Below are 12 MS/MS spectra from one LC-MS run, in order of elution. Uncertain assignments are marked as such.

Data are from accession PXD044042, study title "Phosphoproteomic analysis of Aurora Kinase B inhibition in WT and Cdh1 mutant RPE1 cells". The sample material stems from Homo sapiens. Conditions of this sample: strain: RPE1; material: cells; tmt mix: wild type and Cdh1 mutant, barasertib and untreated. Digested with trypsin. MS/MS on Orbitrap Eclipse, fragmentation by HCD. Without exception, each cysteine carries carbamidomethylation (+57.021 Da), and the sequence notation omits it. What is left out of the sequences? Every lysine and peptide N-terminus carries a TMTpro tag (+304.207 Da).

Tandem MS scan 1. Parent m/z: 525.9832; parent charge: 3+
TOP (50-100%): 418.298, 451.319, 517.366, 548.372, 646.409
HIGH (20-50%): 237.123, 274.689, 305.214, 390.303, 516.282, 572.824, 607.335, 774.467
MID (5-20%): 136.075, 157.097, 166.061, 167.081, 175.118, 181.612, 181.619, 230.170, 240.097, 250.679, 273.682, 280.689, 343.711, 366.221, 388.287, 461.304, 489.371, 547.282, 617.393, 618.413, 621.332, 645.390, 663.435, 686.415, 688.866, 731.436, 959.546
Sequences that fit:
#1 LVEQANS(-18.01)PK (90%)
PTMs: dehydration on S7
Precursor mass error: +0.0 ppm
Intensity explained: 63%
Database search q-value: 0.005
Residues the ladder does not order: none
Identified fragments: y1 451.319, y2 548.372, y2^2 274.689, y3 617.393, y4 731.436, y4^2 366.221, b1 418.298, b2 517.366, b3 646.409, b4 774.467, b6 959.546, a1 390.303, a2 489.371, a3 618.413, internal-S(-18.01)P 167.081, intact tag 305.214

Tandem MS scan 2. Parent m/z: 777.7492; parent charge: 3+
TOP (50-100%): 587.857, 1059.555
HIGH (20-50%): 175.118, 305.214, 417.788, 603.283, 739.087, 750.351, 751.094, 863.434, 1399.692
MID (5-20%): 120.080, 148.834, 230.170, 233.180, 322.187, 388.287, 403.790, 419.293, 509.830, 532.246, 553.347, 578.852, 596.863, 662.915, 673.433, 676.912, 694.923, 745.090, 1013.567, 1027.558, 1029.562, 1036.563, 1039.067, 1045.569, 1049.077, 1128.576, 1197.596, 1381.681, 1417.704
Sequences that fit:
#1 PKPSSS(+79.97)PVIFAGGQDR (98%)
PTMs: phosphorylation on S6
Precursor mass error: -1.0 ppm
Intensity explained: 59%
Residues the ladder does not order: P1-K2, P3-S4, P7-V8, G12-D15
Identified fragments: y1 175.118, y5 532.246, y6 603.283, y7 750.351, y8 863.434, y10 1059.555, b2^2 417.788, b4^2 509.830, b5^2 553.347, y11-H3PO4 1128.576, y14-H3PO4 1399.692, b6-H3PO4^2 587.857, prec-H3PO4^3 745.090, Imm-F 120.080, intact tag 305.214

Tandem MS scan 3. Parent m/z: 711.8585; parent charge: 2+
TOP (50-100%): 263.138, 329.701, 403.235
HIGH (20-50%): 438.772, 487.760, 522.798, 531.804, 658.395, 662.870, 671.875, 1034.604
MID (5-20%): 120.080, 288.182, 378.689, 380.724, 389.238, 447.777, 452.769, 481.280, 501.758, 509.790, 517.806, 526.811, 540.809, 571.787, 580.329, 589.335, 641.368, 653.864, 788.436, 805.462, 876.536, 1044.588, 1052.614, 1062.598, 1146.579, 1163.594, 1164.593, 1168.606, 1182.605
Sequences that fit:
#1 RNT(+79.97)FVGTPF (80%)
#2 other (20%)
Identified fragments: y2 263.138, b5^2 501.758, b3-H3PO4 658.395, b4-H3PO4 805.462, b4-H3PO4^2 403.235, b5-H3PO4^2 452.769, b6-H3PO4^2 481.280, b7-H3PO4 1062.598, b7-H3PO4^2 531.804, b7-H2O^2 571.787, b8-H3PO4^2 580.329, prec-H3PO4^2 662.870, Imm-F 120.080

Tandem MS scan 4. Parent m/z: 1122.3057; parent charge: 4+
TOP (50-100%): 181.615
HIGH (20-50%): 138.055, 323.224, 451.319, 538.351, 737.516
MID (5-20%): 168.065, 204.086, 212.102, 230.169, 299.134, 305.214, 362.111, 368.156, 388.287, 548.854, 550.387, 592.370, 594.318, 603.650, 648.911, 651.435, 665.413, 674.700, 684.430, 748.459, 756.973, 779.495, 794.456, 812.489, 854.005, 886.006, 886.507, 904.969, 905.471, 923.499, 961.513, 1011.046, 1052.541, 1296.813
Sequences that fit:
#1 KPYVSLAQQM(+15.99)APPS(+79.97)PSNSTPNSSSGSN(+0.98)GNDQLSK selected as M+1 (45%)
#2 KPYVSLAQQM(+15.99)APPS(+79.97)PSN(+0.98)STPNSSSGSNGNDQLSK selected as M+1 (15%)
#3 KPYVSLAQQM(+15.99)APPS(+79.97)PSNSTPN(+0.98)SSSGSNGNDQLSK selected as M+1 (15%)
#4 KPYVSLAQQM(+15.99)APPS(+79.97)PSNSTPNSSSGSNGN(+0.98)DQLSK selected as M+1 (10%)
#5 other (15%)
Identified fragments, taking the likeliest candidate: y1 451.319, y2 538.351, y3 651.435, y4 779.495, b1 737.516, b4^2 548.854, b5^2 592.370, b6 1296.813, b6^2 648.911, b7^2 684.430, b8^2 748.459, b9^2 812.489, b10^2 886.006, internal-PSN 299.134, internal-PPS(+79.97) 362.111, intact tag 305.214, b10^2 M+1 886.507

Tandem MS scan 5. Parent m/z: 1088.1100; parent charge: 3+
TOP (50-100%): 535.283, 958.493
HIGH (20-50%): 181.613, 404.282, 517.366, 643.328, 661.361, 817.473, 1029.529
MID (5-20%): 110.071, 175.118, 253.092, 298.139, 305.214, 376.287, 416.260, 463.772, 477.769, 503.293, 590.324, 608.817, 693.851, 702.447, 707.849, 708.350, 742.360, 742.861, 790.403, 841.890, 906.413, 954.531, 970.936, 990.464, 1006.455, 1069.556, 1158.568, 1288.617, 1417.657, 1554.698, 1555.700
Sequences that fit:
#1 VIGQDHDFS(+79.97)ES(+79.97)S(+79.97)EEEAPAEASSGALR (98%)
PTMs: phosphorylation on S9, phosphorylation on S11 and phosphorylation on S12
Precursor mass error: -1.0 ppm
Intensity explained: 73%
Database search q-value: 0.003
Residues the ladder does not order: G3-Q4, S9-E14, P17-A18, G23-L25
Identified fragments: y1 175.118, y4 416.260, y5 503.293, y6 590.324, y7 661.361, y8 790.403, y10 958.493, y11 1029.529, y12 1158.568, b1 404.282, b2 517.366, b4 702.447, b5 817.473, b6 954.531, b6^2 477.769, b7 1069.556, b7^2 535.283, b8^2 608.817, b9-H3PO4^2 643.328, b10-H3PO4^2 707.849, a1 376.287, internal-DH 253.092, internal-EAP 298.139, Imm-H 110.071, intact tag 305.214, b10-H3PO4^2 M+1 708.350

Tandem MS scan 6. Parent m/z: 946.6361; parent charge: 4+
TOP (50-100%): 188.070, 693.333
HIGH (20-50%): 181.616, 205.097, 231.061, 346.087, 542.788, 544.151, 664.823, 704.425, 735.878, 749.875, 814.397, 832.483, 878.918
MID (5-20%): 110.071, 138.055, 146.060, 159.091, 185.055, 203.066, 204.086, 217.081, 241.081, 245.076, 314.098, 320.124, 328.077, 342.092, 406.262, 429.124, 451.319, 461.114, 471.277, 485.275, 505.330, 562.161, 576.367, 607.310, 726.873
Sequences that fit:
#1 TVAQQHDEDGIEEEDDDDDEIDDDDTISDW (99%)
PTMs: only the fixed ones
Precursor mass error: -0.2 ppm
Intensity explained: 68%
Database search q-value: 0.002
Residues the ladder does not order: E14-S28
Identified fragments: y1 205.097, y2 320.124, b1 406.262, b2 505.330, b3 576.367, b4 704.425, b5 832.483, b6^2 485.275, b7^2 542.788, b8^2 607.310, b9^2 664.823, b10^2 693.333, b11^2 749.875, b12^2 814.397, b13^2 878.918, internal-SD-H2O 185.055, internal-SD 203.066, internal-DT 217.081, internal-DD 231.061, internal-DE 245.076, internal-DDD 346.087, internal-DDDD 461.114, Imm-H 110.071, Imm-W 159.091

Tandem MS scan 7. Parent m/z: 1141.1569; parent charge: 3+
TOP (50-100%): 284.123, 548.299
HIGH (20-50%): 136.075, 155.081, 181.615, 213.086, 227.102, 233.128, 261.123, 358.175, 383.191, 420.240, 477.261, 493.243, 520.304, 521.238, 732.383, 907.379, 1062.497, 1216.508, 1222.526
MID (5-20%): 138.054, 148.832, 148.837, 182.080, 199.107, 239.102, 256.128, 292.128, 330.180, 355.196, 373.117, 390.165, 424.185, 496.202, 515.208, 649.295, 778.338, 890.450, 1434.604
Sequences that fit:
#1 DGAPSGTGDCPDPGEVPEYPPYYQEEAGY (90%)
PTMs: only the fixed ones
Precursor mass error: -2.6 ppm
Intensity explained: 85%
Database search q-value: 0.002
Residues the ladder does not order: P4-S5, G6-T7, G8-D9, P11-D12, P13-Y19, P20-A27
Identified fragments: y1 182.080, y2 239.102, y10 1216.508, b1 420.240, b2 477.261, b3 548.299, b5 732.383, b7 890.450, b9 1062.497, b10 1222.526, b12 1434.604, y3-H2O 292.128, a3 520.304, internal-PG 155.081, internal-PE-CO 199.107, internal-PD 213.086, internal-PE 227.102, internal-YP-CO 233.128, internal-APS 256.128, internal-YP 261.123, internal-PGE 284.123, internal-YPP 358.175, internal-DCP 373.117, internal-PGEV 383.191, internal-PEY 390.165, internal-PYY 424.185, internal-PDPGE 496.202, internal-PSGTGD 515.208, internal-YPPY 521.238, internal-PPYYQ 649.295, internal-PPYYQE 778.338, Imm-Y 136.075

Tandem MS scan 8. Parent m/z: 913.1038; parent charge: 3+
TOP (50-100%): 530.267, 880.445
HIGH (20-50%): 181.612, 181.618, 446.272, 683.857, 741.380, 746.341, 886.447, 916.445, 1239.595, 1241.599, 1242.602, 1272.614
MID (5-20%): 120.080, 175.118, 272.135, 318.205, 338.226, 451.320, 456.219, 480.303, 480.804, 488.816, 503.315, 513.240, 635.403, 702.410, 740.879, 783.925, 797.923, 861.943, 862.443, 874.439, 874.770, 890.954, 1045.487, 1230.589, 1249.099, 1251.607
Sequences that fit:
#1 TLRFS(+79.97)LCSDNLEGISEGPSNR selected as M+1 (85%)
#2 other (15%)
PTMs: phosphorylation on S5
Intensity explained: 42%
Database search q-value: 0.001
Residues the ladder does not order: T1-R3, F4-D9, N10-L11, G13-I14, S15-E16, G17-N20
Identified fragments: y1 175.118, y5 530.267, y7 746.341, y9 916.445, y10 1045.487, y12 1272.614, b3^2 338.226, y2-NH3 272.135, y4-NH3 456.219, y5-NH3 513.240, b5-H3PO4^2 446.272, b9-H3PO4^2 683.857, b10-H3PO4^2 740.879, b12-H3PO4^2 861.943, Imm-F 120.080, b10-H3PO4^2 M+1 741.380, b12-H3PO4^2 M+1 862.443

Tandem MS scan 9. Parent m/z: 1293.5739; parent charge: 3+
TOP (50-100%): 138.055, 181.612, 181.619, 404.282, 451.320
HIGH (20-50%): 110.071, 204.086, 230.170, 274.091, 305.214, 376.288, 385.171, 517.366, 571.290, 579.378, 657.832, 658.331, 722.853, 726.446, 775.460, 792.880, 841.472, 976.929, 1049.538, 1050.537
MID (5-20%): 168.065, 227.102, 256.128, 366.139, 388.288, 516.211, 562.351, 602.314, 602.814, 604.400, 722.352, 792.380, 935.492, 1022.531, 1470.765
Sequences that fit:
#1 VLSGNCNHQEGT(+79.97)SSDDELPS(+79.97)AEMIDFQK selected as M+2 (40%)
#2 VLSGNCNHQEGT(+79.97)SS(+79.97)DDELPSAEMIDFQK selected as M+2 (15%)
#3 VLSGNCNHQEGT(+79.97)S(+79.97)SDDELPSAEMIDFQK selected as M+2 (15%)
#4 VLSGNCNHQEGTS(+79.97)SDDELPS(+79.97)AEMIDFQK selected as M+2 (10%)
#5 other (20%)
Identified fragments, taking the likeliest candidate: y1 451.320, y2 579.378, y3 726.446, y4 841.472, b1 404.282, b2 517.366, b3 604.400, b5 775.460, b6 935.492, b7 1049.538, b9^2 657.832, b10^2 722.352, y2-NH3 562.351, b12-H3PO4^2 792.380, a1 376.288, Imm-H 110.071, intact tag 305.214, b9^2 M+1 658.331, b10^2 M+1 722.853, b12-H3PO4^2 M+1 792.880, b7 M+1 1050.537

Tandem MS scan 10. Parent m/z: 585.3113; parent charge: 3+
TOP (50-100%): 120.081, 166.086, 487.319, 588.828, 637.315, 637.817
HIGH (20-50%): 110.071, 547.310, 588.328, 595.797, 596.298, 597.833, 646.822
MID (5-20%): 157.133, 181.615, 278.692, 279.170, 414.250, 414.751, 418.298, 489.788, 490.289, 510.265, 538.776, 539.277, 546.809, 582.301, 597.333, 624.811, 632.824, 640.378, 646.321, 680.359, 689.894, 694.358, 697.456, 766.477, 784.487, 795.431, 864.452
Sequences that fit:
#1 LS(+79.97)PISHGNTIALF (99%)
PTMs: phosphorylation on S2
Precursor mass error: -0.9 ppm
Intensity explained: 54%
Residues the ladder does not order: S2-I4, S5-H6, I10-A11
Identified fragments: y1 166.086, y2 279.170, b1 418.298, b4 795.431, b6^2 510.265, b7^2 538.776, b8^2 595.797, b9^2 646.321, b2-H3PO4 487.319, b4-H3PO4 697.456, b5-H3PO4 784.487, b5-H2O 864.452, b7-H3PO4^2 489.788, b8-H3PO4^2 546.809, b9-H3PO4^2 597.333, b9-H2O^2 637.315, Imm-H 110.071, Imm-F 120.081, b7-H3PO4^2 M+1 490.289, b7^2 M+1 539.277, b8-H3PO4^2 M+1 547.310

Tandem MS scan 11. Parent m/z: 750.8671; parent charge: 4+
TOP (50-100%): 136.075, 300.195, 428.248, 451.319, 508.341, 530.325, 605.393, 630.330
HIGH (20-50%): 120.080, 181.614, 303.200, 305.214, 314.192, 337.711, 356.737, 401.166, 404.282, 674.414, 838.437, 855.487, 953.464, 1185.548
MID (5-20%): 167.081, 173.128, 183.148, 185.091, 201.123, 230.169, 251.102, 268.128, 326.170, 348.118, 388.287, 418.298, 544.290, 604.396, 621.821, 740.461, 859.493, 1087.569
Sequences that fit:
#1 VGS(+79.97)PLDYSLVDLPSTNGQS(+79.97)PGK selected as M+1 (55%)
#2 VGS(+79.97)PLDYS(+79.97)LVDLPSTN(+0.98)GQSPGK (30%)
Identified fragments, taking the likeliest candidate: y1 451.319, y2 508.341, y3 605.393, y3^2 303.200, b1 404.282, b5 838.437, b6 953.464, y4-H3PO4 674.414, y4-H3PO4^2 337.711, y6-H3PO4 859.493, b3-H3PO4 530.325, b5-H3PO4 740.461, b6-H3PO4 855.487, b8-H2O 1185.548, internal-PS-H2O 167.081, internal-SL-CO 173.128, internal-PS 185.091, internal-SL 201.123, internal-YS 251.102, internal-PLD 326.170, Imm-Y 136.075, intact tag 305.214

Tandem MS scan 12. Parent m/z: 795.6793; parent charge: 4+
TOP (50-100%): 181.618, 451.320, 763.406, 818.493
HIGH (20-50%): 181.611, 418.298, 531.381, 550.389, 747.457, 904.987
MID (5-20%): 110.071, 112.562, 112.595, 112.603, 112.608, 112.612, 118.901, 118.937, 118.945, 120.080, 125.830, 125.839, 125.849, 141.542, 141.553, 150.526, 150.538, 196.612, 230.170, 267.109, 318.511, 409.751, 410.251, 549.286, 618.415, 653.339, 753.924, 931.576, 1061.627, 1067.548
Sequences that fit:
#1 ILSEALETLATEHHELEQS(+79.97)LVK selected as M+1 (60%)
#2 ILSEALET(+79.97)LATEHHELEQSLVK selected as M+1 (20%)
#3 ILSEALETLAT(+79.97)EHHELEQSLVK selected as M+1 (10%)
Identified fragments, taking the likeliest candidate: y1 451.320, y2 550.389, b1 418.298, b2 531.381, b3 618.415, b4 747.457, b5 818.493, b6 931.576, Imm-H 110.071